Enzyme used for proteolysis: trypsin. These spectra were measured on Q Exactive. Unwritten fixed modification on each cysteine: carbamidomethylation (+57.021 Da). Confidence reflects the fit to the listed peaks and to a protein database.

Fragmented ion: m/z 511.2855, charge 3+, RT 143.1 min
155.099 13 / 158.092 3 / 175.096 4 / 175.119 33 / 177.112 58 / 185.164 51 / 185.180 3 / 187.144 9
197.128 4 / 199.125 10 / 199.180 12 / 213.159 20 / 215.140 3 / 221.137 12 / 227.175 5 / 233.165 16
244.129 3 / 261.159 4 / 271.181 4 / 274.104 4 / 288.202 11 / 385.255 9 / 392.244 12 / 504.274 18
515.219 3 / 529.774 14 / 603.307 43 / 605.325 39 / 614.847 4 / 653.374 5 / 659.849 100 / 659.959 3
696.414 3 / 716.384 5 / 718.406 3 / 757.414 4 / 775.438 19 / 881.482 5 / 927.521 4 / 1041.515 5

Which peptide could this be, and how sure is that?
  ITADSVGLGLTSELR (prob. 0.90)
  VILFCDIERPLR with an M+1 precursor (prob. 0.05)

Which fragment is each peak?
158.092 → y1-NH3
175.119 → y1
187.144 → a2
197.128 → b2-H2O
215.140 → b2
244.129 → y4-NH3 2+
271.181 → y2-NH3
274.104 → internal ADS
288.202 → y2
504.274 → y4
605.325 → y5
718.406 → y6
757.414 → b8
775.438 → y7
927.521 → b10

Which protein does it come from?
Arginine deiminase (arcA, P13981), residues 94 to 108.